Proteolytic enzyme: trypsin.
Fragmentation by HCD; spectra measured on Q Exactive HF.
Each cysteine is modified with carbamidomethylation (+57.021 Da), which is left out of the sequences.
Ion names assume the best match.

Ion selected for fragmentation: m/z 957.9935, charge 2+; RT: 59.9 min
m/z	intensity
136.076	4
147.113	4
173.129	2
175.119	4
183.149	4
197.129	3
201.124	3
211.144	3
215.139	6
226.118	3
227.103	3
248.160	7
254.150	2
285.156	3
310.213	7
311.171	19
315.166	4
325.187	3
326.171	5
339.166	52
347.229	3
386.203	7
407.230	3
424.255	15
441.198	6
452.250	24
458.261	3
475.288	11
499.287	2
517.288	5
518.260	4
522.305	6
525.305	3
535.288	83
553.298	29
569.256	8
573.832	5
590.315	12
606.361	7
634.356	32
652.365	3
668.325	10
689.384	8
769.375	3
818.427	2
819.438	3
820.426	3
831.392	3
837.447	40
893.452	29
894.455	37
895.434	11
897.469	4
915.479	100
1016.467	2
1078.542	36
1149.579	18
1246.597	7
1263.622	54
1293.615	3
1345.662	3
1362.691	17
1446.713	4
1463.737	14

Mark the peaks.
136.076 (imm. Y); 147.113 (y1+); 173.129 (internal TV-CO); 197.129 (internal LT-H2O); 201.124 (internal TV); 215.139 (internal LT); 227.103 (internal PE); 248.160 (y2+); 285.156 (internal VNA); 311.171 (a3+); 315.166 (internal TVN); 326.171 (internal PEV); 339.166 (b3+); 347.229 (y3+); 386.203 (internal TVNA); 424.255 (a4+); 441.198 (internal PEVD); 452.250 (b4+); 458.261 (y4-NH3+); 475.288 (y4+); 525.305 (a5+); 535.288 (b5-H2O+); 553.298 (b5+); 569.256 (internal PEVDQ); 590.315 (y5+); 634.356 (b6-H2O+); 652.365 (b6+); 668.325 (internal PEVDQV); 689.384 (y6+); 818.427 (y7+); 819.438 (b8-H2O+); 820.426 (b8-NH3+); 837.447 (b8+); 897.469 (y8-H2O+); 915.479 (y8+); 1078.542 (y9+); 1149.579 (y10+); 1246.597 (y11-NH3+); 1263.622 (y11+); 1345.662 (y12-NH3+); 1362.691 (y12+); 1446.713 (y13-NH3+); 1463.737 (y13+)

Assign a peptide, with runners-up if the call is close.
[Gln->pyro-Glu]-QNLLTVNAYPEVDQVTK (almost certain)

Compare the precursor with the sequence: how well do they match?
The calculated value is m/z 957.9940, and the resulting error is -0.5 ppm.

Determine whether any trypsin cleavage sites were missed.
None present.